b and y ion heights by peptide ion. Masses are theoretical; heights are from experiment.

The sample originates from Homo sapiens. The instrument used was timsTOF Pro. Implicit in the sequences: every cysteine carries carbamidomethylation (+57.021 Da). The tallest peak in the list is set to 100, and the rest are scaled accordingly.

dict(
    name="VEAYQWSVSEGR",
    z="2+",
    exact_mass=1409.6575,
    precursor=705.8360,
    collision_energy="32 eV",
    ions=[(1311.5964,33.5,"y11"),(1182.5538,13.6,"y10"),(1111.5167,37.6,"y9"),(963.4570,14.1,"b8"),(948.4534,33.5,"y8"),(820.3948,79.3,"y7"),(777.3566,63.2,"b6"),(634.3155,64.5,"y6"),(591.2773,100.0,"b5"),(547.2834,35.5,"y5"),(463.2187,63.6,"b4"),(448.2150,71.1,"y4"),(361.1830,42.1,"y3"),(300.1554,69.4,"b3"),(232.1404,33.5,"y2"),(229.1183,33.9,"b2")]
)

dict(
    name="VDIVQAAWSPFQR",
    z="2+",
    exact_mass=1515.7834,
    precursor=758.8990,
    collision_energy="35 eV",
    ions=[(1189.6113,28.2,"y10"),(1090.5428,38.6,"y9"),(962.4843,39.1,"y8"),(891.4471,20.5,"y7"),(883.4672,20.9,"b8"),(820.4100,53.2,"y6"),(697.3879,31.4,"b7"),(634.3307,68.2,"y5"),(626.3508,40.0,"b6"),(555.3137,32.3,"b5"),(547.2987,100.0,"y4"),(450.2459,38.2,"y3"),(427.2551,37.3,"b4"),(328.1867,34.1,"b3")]
)

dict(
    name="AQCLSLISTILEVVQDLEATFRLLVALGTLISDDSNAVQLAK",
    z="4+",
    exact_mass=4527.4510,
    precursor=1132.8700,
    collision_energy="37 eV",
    ions=[(1407.2777,57.9,"b25^2"),(1260.6431,25.8,"y12"),(1147.5590,66.0,"y11"),(1087.5817,45.9,"b10"),(1060.5270,12.6,"y10"),(945.5000,25.1,"y9"),(873.4499,32.7,"b8"),(830.4730,36.5,"y8"),(822.9438,100.0,"y16^2"),(786.4178,36.5,"b7"),(743.4410,42.8,"y7"),(737.8910,39.6,"y14^2"),(673.3338,40.9,"b6"),(629.3981,69.8,"y6"),(560.2497,48.4,"b5"),(558.3610,67.3,"y5"),(473.2177,57.2,"b4"),(459.2926,79.9,"y4"),(360.1336,82.4,"b3"),(331.2340,61.0,"y3")]
)

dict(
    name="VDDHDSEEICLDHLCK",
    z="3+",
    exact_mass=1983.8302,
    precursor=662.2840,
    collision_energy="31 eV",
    ions=[(1428.5583,12.6,"b12"),(1040.4167,68.3,"b9"),(945.4281,31.7,"y7"),(943.3882,40.1,"y15^2"),(927.3326,34.1,"b8"),(798.2900,37.1,"b7"),(785.3975,91.0,"y6"),(702.3183,42.5,"y11^2"),(672.3134,35.3,"y5"),(669.2474,47.9,"b6"),(582.2155,58.1,"b5"),(557.2864,29.9,"y4"),(529.7597,59.3,"y8^2"),(473.2177,47.3,"y7^2"),(467.1885,37.7,"b4"),(420.2275,43.1,"y3"),(393.2024,40.7,"y6^2"),(307.1435,100.0,"y2"),(279.1469,62.3,"y4^2")]
)

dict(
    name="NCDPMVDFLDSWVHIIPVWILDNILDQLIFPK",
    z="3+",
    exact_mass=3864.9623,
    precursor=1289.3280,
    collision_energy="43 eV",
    ions=[(1333.6427,34.7,"b22^2"),(1163.0452,48.3,"b19^2"),(973.5717,56.8,"y8"),(971.9449,79.6,"b16^2"),(962.5508,96.6,"y16^2"),(915.4029,100.0,"b15^2"),(860.4876,82.2,"y7"),(745.4607,66.1,"y6"),(717.2695,47.5,"b6"),(617.4021,68.7,"y5"),(504.3181,60.2,"y4"),(391.2340,76.3,"y3"),(390.1078,72.0,"b3"),(244.1656,62.7,"y2")]
)

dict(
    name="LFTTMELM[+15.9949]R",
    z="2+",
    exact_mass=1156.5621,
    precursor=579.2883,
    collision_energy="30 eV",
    ions=[(1044.4852,35.9,"y8"),(897.4169,100.0,"y7"),(836.4222,51.8,"b7"),(796.3692,84.7,"y6"),(695.3215,60.6,"y5"),(564.2810,34.1,"y4"),(435.2384,58.8,"y3"),(261.1598,60.6,"b2")]
)